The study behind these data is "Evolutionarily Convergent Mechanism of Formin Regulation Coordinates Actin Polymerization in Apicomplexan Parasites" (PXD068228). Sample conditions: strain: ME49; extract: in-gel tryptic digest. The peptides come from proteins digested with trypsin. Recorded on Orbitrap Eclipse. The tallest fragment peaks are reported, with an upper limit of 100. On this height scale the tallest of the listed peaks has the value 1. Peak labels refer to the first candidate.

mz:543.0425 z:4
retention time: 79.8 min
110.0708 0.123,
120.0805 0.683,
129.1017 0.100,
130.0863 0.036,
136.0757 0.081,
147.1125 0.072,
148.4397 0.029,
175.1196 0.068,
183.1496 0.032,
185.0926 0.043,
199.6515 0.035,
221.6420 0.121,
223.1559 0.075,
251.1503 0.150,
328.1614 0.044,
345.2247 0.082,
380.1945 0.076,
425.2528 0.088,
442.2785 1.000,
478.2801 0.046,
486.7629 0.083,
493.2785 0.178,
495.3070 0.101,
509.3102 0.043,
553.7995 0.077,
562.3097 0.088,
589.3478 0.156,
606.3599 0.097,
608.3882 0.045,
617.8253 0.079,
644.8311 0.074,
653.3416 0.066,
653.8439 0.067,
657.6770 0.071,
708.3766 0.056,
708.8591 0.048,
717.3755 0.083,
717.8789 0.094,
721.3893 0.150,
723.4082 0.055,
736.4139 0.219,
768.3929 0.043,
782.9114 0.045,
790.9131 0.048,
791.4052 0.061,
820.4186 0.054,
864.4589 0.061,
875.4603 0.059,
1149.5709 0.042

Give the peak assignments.
y4 = 442.28 | imm(F) = 120.08 | y6 = 736.41 | b4 = 493.28 | y5 = 589.35 | b6 = 721.39 | b2 = 251.15 | imm(H) = 110.07 | y4^2 = 221.64 | b5 = 606.36 | b12^2 M+1 = 717.88 | b7^2 = 425.25 | b12^2 = 717.38 | y3 = 345.22 | b10^2 = 617.83 | b9^2 = 553.80 | b3 = 380.19 | a2 = 223.16 | b11-NH3^2 = 644.83 | y1 = 175.12 | b11^2 M+1 = 653.84 | b11^2 = 653.34 | b12-H2O^2 = 708.38 | b13^2 = 790.91 | b12-NH3^2 = 708.86 | int QQA = 328.16

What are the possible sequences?
HLELLDKEQQAQFFPGLR 99%

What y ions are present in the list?
y1, y3, y4, y5 and y6.